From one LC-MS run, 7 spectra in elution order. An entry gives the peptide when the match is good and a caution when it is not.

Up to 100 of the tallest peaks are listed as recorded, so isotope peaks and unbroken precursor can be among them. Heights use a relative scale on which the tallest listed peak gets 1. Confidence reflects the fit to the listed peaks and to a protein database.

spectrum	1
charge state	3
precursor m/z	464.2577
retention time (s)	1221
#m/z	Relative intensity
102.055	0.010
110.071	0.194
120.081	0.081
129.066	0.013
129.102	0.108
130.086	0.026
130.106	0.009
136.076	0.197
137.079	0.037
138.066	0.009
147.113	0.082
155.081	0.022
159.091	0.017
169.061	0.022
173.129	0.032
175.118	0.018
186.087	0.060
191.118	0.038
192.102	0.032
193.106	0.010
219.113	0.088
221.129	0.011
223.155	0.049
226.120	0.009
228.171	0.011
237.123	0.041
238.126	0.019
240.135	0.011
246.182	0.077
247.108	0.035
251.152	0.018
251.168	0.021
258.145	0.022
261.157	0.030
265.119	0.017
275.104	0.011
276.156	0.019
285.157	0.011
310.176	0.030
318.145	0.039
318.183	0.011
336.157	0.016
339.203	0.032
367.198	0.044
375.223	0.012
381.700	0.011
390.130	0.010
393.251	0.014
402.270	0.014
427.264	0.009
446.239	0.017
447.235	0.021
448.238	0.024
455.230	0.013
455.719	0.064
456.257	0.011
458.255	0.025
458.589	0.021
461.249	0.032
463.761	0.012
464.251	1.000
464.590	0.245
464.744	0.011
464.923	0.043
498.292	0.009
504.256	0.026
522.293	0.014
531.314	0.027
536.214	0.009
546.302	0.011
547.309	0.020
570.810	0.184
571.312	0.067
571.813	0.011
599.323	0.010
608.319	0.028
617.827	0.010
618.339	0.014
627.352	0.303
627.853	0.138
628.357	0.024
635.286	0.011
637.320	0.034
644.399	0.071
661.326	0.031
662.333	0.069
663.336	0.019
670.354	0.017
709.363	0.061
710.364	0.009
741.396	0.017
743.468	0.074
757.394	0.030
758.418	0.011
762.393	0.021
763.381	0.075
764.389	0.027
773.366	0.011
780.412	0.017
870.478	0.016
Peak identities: 175.118 y1, 251.168 y4^2+, 522.293 y10^2+, 570.810 y11^2+, 627.352 y12^2+, 251.152 b2, 504.256 b5, 670.354 y6-NH3, 870.478 y8-NH3, 618.339 y12-H2O^2+, 599.323 b6-H2O, 757.394 b8-H2O, 223.155 a2, 458.255 prec-H2O^3+, 367.198 int(LN[Ammonia-loss]GV), 456.257 int(ADRI), 110.071 immonium H, 458.589 prec-H2O^3+ M+1, 571.312 y11^2+ M+1, 571.813 y11^2+ M+2, 627.853 y12^2+ M+1, 628.357 y12^2+ M+2
Putative peptide: HLN[Ammonia-loss]GVLSADRIGR (90%)
Precursor neutral mass: 1389.751 Da
Residues whose order the peaks leave open: G4-V5, L6-D9, R10-G12

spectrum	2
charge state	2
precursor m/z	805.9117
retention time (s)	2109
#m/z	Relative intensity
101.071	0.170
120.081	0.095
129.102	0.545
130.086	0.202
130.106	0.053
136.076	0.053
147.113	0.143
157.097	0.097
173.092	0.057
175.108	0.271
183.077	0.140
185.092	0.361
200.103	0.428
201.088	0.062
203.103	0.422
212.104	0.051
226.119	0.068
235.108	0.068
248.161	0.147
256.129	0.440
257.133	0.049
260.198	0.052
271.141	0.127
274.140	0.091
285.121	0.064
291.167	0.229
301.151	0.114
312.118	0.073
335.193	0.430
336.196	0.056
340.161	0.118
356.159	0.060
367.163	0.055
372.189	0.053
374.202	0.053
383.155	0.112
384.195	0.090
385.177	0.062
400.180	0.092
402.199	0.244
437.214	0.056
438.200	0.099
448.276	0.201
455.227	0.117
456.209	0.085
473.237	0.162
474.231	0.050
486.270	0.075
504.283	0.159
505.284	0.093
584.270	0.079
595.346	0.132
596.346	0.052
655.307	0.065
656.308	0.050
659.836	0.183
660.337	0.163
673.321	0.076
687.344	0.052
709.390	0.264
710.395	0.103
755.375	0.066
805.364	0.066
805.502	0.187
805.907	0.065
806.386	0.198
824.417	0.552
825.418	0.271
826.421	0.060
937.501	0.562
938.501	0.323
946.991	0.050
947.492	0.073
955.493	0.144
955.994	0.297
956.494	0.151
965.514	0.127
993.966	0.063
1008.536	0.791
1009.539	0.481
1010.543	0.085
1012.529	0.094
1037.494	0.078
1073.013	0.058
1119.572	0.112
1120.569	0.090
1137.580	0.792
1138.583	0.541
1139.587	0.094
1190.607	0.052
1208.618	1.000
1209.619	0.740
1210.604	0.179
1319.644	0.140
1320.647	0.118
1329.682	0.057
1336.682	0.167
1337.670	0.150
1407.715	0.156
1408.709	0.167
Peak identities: 147.113 y1, 248.161 y2, 335.193 y3, 448.276 y4, 595.346 y5, 709.390 y6, 824.417 y7, 937.501 y8, 1008.536 y9, 1137.580 y10, 1208.618 y11, 1336.682 y12, 1407.715 y13, 203.103 b2, 274.140 b3, 402.199 b4, 473.237 b5, 673.321 b7, 129.102 y1-H2O, 130.086 y1-NH3, 1119.572 y10-H2O, 1190.607 y11-H2O, 1319.644 y12-NH3, 659.836 y12-H2O^2+, 185.092 b2-H2O, 256.129 b3-H2O, 385.177 b4-NH3, 455.227 b5-H2O, 456.209 b5-NH3, 584.270 b6-H2O, 655.307 b7-H2O, 175.108 a2, 374.202 a4, 173.092 int(TA), 183.077 int(AE-H2O), 200.103 int(AQ), 201.088 int(AE), 271.141 int(AQA), 301.151 int(TAQ), 372.189 int(TAQA), 400.180 int(AQAE), 101.071 immonium Q, 120.081 immonium F, 130.106 y1-H2O M+1, 257.133 b3-H2O M+1, 336.196 y3 M+1, 596.346 y5 M+1, 656.308 b7-H2O M+1, 660.337 y12-H2O^2+ M+1, 710.395 y6 M+1, 825.418 y7 M+1, 826.421 y7 M+2, 938.501 y8 M+1, 1009.539 y9 M+1, 1010.543 y9 M+2, 1120.569 y10-H2O M+1, 1138.583 y10 M+1, 1139.587 y10 M+2, 1209.619 y11 M+1, 1320.647 y12-NH3 M+1, 1408.709 y13 M+1
Putative peptide: TTAQAEALDNFLSTK picked at isotope +1 (99%)
Precursor neutral mass: 1609.809 Da (M+1 peak)
Residues whose order the peaks leave open: none

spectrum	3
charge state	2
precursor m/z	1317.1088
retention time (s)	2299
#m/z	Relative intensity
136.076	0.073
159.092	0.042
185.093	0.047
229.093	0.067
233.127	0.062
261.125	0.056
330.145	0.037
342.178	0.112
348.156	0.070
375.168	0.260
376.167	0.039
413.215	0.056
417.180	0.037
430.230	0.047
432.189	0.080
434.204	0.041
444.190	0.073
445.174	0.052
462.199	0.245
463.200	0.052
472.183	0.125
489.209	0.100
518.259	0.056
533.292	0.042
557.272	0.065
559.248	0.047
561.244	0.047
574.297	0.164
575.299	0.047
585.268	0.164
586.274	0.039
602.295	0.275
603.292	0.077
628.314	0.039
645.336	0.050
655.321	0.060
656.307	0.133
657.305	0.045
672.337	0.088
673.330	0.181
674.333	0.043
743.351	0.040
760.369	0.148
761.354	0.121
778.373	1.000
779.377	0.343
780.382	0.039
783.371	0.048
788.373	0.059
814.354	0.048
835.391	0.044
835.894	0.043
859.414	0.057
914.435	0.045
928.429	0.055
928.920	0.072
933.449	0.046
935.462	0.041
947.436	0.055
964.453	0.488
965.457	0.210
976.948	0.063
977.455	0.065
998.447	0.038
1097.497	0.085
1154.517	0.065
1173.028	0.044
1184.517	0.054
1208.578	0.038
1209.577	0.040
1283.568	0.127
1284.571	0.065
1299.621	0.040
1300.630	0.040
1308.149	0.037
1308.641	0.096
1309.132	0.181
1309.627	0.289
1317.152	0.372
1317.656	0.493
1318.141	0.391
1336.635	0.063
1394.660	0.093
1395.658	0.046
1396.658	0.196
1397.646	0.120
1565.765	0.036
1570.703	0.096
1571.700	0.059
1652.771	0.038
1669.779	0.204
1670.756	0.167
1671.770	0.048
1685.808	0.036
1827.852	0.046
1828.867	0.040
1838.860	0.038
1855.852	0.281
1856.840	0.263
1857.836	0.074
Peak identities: 518.259 y6, 778.373 y8, 964.453 y9, 185.093 b2, 348.156 b3, 462.199 b4, 559.248 b5, 672.337 b6, 1154.517 b11, 1283.568 b12, 1396.658 b13, 1570.703 b14, 1669.779 b15, 835.391 b15^2+, 1855.852 b16, 928.429 b16^2+, 976.948 b17^2+, 760.369 y8-H2O, 761.354 y8-NH3, 947.436 y9-NH3, 928.920 y17-H2O^2+, 330.145 b3-H2O, 444.190 b4-H2O, 445.174 b4-NH3, 655.321 b6-NH3, 434.204 a4, 1827.852 a16, 229.093 int(NGG), 233.127 int(PY-CO), 261.125 int(PY), 342.178 int(NGGI), 375.168 int(PYN), 417.180 int(EIC[+71.0371]), 432.189 int(PYNG), 489.209 int(PYNGG), 561.244 int(WPYN), 602.295 int(PYNGGI), 136.076 immonium Y, 159.092 immonium W, 463.200 b4 M+1, 779.377 y8 M+1, 780.382 y8 M+2, 835.894 b15^2+ M+1, 965.457 y9 M+1, 977.455 b17^2+ M+1, 1284.571 b12 M+1, 1571.700 b14 M+1, 1828.867 a16 M+1, 1856.840 b16 M+1, 1857.836 b16 M+2
Putative peptide: SPYNPISNSGHEIC[+71.0371]VWPYNGGIAS (90%)
Precursor neutral mass: 2632.203 Da

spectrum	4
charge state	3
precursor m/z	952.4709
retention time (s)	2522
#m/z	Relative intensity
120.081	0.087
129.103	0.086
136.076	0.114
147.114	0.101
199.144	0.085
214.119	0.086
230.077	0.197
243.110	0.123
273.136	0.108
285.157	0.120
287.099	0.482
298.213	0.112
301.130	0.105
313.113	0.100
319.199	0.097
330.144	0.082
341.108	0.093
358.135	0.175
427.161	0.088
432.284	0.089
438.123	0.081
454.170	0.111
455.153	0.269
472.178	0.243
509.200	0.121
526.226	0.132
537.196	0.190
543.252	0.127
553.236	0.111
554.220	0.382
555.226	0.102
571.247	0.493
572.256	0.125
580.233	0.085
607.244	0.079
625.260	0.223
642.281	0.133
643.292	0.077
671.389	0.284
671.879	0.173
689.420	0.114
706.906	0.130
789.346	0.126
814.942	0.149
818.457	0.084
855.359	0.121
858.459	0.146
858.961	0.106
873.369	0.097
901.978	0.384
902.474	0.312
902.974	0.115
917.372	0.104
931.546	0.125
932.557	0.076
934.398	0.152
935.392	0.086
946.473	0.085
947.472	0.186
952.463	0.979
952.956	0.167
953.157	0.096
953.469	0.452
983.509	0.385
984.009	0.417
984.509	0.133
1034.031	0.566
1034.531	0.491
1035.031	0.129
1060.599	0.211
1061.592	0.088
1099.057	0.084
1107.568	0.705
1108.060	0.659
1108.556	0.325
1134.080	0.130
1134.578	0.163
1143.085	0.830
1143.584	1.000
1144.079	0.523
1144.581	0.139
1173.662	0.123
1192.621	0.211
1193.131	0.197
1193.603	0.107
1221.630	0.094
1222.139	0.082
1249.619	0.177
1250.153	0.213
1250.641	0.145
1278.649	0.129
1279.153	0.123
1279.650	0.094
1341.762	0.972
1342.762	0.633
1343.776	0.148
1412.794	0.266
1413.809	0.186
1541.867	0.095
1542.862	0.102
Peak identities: 147.114 y1, 319.199 y3, 432.284 y4, 689.420 y6, 818.457 y7, 931.546 y8, 1060.599 y9, 1173.662 y10, 1341.762 y12, 671.389 y12^2+, 1412.794 y13, 706.906 y13^2+, 1541.867 y14, 814.942 y15^2+, 858.459 y16^2+, 901.978 y17^2+, 983.509 y18^2+, 1034.031 y19^2+, 1107.568 y20^2+, 1143.085 y21^2+, 1192.621 y22^2+, 1249.619 y23^2+, 230.077 b2, 287.099 b3, 358.135 b4, 472.178 b5, 571.247 b6, 642.281 b7, 789.346 b8, 129.103 y1-H2O, 1099.057 y20-NH3^2+, 1134.080 y21-H2O^2+, 341.108 b4-NH3, 454.170 b5-H2O, 455.153 b5-NH3, 553.236 b6-H2O, 554.220 b6-NH3, 625.260 b7-NH3, 873.369 b9-NH3, 330.144 a4, 543.252 a6, 946.473 prec-H2O^3+, 214.119 int(NV), 243.110 int(NGA), 285.157 int(ANV), 120.081 immonium F, 136.076 immonium Y, 555.226 b6-NH3 M+1, 572.256 b6 M+1, 858.961 y16^2+ M+1, 902.474 y17^2+ M+1, 902.974 y17^2+ M+2, 932.557 y8 M+1, 984.009 y18^2+ M+1, 984.509 y18^2+ M+2, 1034.531 y19^2+ M+1, 1035.031 y19^2+ M+2, 1108.060 y20^2+ M+1, 1108.556 y20^2+ M+2, 1134.578 y21-H2O^2+ M+1, 1143.584 y21^2+ M+1, 1144.079 y21^2+ M+2, 1144.581 y21^2+ M+3, 1193.131 y22^2+ M+1, 1342.762 y12 M+1, 1343.776 y12 M+2, 1413.809 y13 M+1, 1542.862 y14 M+1
Putative peptide: DNGANVAFTYSSSEAPALELEKELTAK (99%)
Precursor neutral mass: 2854.391 Da
Residues whose order the peaks leave open: D1-N2, P16-A17, K22-E23, T25-A26

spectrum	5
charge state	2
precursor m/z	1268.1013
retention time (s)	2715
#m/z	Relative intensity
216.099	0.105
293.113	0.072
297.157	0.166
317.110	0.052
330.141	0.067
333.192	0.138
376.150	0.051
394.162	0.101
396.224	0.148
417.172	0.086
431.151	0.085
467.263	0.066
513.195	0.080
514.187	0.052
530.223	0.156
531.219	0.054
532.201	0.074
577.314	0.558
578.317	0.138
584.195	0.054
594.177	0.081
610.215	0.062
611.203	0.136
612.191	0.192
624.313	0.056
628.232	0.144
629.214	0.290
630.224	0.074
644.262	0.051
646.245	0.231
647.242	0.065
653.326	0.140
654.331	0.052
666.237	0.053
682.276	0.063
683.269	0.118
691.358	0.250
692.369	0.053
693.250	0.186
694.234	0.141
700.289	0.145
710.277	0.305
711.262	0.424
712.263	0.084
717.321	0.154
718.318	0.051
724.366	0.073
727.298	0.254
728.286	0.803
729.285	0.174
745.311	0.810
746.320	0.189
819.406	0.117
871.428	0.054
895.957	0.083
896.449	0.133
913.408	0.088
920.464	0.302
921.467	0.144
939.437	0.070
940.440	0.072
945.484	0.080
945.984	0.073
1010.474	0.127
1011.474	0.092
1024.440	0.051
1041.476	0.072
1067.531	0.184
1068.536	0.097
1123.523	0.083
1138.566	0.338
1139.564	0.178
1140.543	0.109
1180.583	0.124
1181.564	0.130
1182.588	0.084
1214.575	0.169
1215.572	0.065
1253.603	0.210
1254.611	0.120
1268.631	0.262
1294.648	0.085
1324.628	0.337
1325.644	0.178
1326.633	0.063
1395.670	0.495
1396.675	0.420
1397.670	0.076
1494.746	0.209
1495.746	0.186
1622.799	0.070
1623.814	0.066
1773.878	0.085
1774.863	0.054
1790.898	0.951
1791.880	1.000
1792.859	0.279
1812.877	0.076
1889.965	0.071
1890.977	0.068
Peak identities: 624.313 y5, 939.437 y7, 1010.474 y8, 1180.583 y10, 293.113 b2, 394.162 b3, 376.150 b3-H2O, 940.440 y7 M+1, 1011.474 y8 M+1
Putative peptide: YETIESPEEYIGIAWEGTYQR picked at isotope +1 (50%)
Precursor neutral mass: 2534.188 Da (M+1 peak)

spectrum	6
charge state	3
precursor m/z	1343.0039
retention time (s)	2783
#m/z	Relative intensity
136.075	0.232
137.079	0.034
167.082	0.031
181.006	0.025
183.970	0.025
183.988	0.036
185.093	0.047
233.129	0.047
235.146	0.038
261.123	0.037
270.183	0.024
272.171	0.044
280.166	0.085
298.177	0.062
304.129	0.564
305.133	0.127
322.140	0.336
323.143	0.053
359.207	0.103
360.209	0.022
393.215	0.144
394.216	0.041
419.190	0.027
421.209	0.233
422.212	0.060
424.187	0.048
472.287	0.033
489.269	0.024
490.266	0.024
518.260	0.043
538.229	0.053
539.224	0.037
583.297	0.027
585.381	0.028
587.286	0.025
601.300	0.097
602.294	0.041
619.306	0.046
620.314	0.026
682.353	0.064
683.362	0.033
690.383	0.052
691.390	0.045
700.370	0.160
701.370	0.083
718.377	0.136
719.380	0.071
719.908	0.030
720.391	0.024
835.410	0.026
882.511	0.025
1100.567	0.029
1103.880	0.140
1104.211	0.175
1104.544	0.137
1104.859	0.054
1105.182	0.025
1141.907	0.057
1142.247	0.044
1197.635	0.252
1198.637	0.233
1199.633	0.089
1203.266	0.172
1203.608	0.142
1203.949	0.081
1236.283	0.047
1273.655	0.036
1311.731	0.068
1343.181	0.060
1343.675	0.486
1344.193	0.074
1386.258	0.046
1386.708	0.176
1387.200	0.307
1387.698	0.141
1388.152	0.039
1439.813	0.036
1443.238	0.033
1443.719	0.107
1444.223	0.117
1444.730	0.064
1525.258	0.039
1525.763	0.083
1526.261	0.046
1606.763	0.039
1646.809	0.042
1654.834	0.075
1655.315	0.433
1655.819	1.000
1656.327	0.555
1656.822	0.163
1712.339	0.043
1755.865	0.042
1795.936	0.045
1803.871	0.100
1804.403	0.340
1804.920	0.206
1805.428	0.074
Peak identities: 272.171 y2, 359.207 y3, 472.287 y4, 585.381 y5, 1311.731 y11, 1439.813 y12, 1273.655 y22^2+, 1386.708 y24^2+, 1443.719 y25^2+, 1525.258 y26^2+, 1606.763 y27^2+, 1655.315 y28^2+, 1803.871 y31^2+, 322.140 b3, 421.209 b4, 518.260 b5, 718.377 b7, 1646.809 y28-NH3^2+, 304.129 b3-H2O, 587.286 b6-H2O, 700.370 b7-H2O, 393.215 a4, 490.266 a5, 690.383 a7, 167.082 int(PS-H2O), 185.093 int(PS), 233.129 int(PY-CO), 261.123 int(PY), 280.166 int(PSI-H2O), 298.177 int(PSI), 424.187 int(PYY), 538.229 int(PYYN), 136.075 immonium Y, 137.079 immonium Y M+1, 305.133 b3-H2O M+1, 323.143 b3 M+1, 360.209 y3 M+1, 394.216 a4 M+1, 422.212 b4 M+1, 691.390 a7 M+1, 701.370 b7-H2O M+1, 719.380 b7 M+1, 1387.200 y24^2+ M+1, 1387.698 y24^2+ M+2, 1444.223 y25^2+ M+1, 1444.730 y25^2+ M+2, 1525.763 y26^2+ M+1, 1526.261 y26^2+ M+2, 1655.819 y28^2+ M+1, 1656.327 y28^2+ M+2, 1656.822 y28^2+ M+3
Putative peptide: GTYVPSIPYYNPETGEEVFIDSEKLPSN[Deamidated]QWLISPR (30%); GTYVPSIPYYNPETGEEVFIDSEKLPSNQ[Deamidated]WLISPR (10%)
The site of the modification is ambiguous.
Precursor neutral mass: 4025.990 Da

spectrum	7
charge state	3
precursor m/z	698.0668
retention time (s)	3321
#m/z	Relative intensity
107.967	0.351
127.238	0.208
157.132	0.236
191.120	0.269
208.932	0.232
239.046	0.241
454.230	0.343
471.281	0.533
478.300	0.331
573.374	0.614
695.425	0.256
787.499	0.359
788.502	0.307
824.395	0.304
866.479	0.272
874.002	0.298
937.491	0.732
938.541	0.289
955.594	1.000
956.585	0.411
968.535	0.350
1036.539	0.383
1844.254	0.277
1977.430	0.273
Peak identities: 573.374 y5, 787.499 y7, 955.594 y9, 478.300 y9^2+, 824.395 b7, 937.491 b8, 1036.539 b9, 191.120 a2, 788.502 y7 M+1
Putative peptide: AFEQNIVIVTPATLLATLR and a sodium ion in place of a proton (+21.982 Da), position not fixed by the fragments (40%)
Precursor neutral mass: 2091.179 Da

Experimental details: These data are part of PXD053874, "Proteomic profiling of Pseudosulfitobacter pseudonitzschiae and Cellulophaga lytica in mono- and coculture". The study covers Cellulophaga lytica and Pseudosulfitobacter pseudonitzschiae. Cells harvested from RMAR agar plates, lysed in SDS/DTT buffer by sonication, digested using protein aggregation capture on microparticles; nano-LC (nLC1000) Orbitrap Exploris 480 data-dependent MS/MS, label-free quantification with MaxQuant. The protease here was trypsin. Spectra were recorded on Orbitrap Exploris 480 using HCD fragmentation.